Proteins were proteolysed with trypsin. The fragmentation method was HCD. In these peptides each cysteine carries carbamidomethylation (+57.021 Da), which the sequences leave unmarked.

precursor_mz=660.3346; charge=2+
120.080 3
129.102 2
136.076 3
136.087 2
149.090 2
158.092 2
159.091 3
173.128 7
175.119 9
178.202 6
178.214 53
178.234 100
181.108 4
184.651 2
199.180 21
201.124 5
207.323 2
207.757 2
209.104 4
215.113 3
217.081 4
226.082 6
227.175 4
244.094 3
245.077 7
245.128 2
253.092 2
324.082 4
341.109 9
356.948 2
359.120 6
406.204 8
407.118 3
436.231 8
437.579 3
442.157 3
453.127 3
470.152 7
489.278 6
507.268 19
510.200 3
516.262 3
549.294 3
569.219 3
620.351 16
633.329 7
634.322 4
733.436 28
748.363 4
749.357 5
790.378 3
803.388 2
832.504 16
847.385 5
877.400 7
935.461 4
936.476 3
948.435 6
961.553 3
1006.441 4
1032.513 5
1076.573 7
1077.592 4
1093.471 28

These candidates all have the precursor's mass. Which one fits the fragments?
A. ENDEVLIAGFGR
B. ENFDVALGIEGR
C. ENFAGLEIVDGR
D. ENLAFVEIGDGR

Option A: ENDEVLIAGFGR. Compare the matched b and y ions: 10 for A, 3 for B, 3 for C and 4 for D.

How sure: secure, 99%
Fragment matches:
| m/z | ion |
|---|---|
| 175.119 | y1 +R |
| 436.231 | y4 +GFG |
| 507.268 | y5 +A |
| 620.351 | y6 +I |
| 733.436 | y7 +L |
| 832.504 | y8 +V |
| 961.553 | y9 +E |
| 1076.573 | y10 +D |
| 244.094 | b2 +EN |
| 359.120 | b3 +D |
| 158.092 | y1-NH3 |
| 215.113 | y2-NH3 |
| 226.082 | b2-H2O |
| 341.109 | b3-H2O |
| 470.152 | b4-H2O |
| 569.219 | b5-H2O |
| 120.080 | F immonium |